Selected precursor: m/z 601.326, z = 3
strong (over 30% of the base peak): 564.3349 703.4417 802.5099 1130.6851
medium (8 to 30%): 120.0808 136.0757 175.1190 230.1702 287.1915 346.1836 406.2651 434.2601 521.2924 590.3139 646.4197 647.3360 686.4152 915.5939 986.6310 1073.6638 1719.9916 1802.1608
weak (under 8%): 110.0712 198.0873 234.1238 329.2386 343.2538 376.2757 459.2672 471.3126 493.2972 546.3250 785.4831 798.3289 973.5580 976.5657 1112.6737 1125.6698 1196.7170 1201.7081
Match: [TMT6plex]-GFSC[Trioxidation]GSAIVGGGK[TMT6plex]R
Estimated probability: 0.90
PTMs: a TMT 6/10/11-plex tag on the N-terminus, trioxidation on C4 and a TMT 6/10/11-plex tag on K13
Molecular formula: C70[13C]8H130N20[15N]2O24S
Bonds covered: 11 of 13
Protein match: Keratin, type II cytoskeletal 4 (KRT4, P19013)
Protein positions: 14-27
Precursor neutral mass: 1800.956 Da
Order not shown by the fragments: G11-K13
Fragment ions:
m/z 120.08: F immonium
m/z 175.12: y1
m/z 230.17: whole tag
m/z 287.19: b1
m/z 406.27: a2
m/z 434.26: b2
m/z 493.30: a3
m/z 521.29: b3
m/z 646.42: y4
m/z 686.42: y5-NH3
m/z 703.44: y5
m/z 785.48: y6-NH3
m/z 798.33: b6-H2O
m/z 802.51: y6
m/z 915.59: y7
m/z 986.63: y8
m/z 1073.66: y9
m/z 1112.67: y10-H2O
m/z 1130.69: y10

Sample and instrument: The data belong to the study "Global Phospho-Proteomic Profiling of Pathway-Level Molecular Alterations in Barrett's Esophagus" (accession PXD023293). Organism of origin: Homo sapiens. Conditions of this sample: material: esophageal biopsy; multiplexed: Barrett's esophagus, paired adjacent normal and non-Barrett's control biopsies. enzyme=trypsin. Acquisition instrument: Q Exactive HF-X. The software merged each recognised isotope cluster into one peak at charge 1.